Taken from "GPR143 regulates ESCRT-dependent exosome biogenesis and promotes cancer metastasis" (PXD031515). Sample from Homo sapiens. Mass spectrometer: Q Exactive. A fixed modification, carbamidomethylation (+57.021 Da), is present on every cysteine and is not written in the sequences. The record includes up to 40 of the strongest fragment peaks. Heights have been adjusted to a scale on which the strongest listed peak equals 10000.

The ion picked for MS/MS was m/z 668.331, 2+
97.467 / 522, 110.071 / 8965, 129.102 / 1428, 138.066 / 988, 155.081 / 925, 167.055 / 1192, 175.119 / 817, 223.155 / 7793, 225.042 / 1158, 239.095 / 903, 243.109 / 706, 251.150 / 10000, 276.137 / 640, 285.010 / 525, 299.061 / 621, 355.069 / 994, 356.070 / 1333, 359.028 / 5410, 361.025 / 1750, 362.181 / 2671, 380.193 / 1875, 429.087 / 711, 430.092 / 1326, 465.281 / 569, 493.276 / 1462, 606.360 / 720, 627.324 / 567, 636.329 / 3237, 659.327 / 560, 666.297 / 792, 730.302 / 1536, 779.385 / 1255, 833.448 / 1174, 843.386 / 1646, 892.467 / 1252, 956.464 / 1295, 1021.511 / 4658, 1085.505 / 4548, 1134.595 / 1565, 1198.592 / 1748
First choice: HLEILFTM[+15.9949]CR
How sure: secure, 99%
PTMs: oxidation on M8
Cleavages seen: 6 of 9
Fragment assignments: immonium H (110.071), y1 (175.119), a2 (223.155), b2 (251.150), b3-H2O (362.181), b3 (380.193), a4 (465.281), b4 (493.276), b5 (606.360), parent-CH4SO^2 (636.329), parent-H2O^2 (659.327), y5-CH4SO (666.297), y5 (730.302), y6-CH4SO (779.385), y6 (843.386), y7-CH4SO (892.467), y7 (956.464), y8-CH4SO (1021.511), y8 (1085.505), y9-CH4SO (1134.595), y9 (1198.592)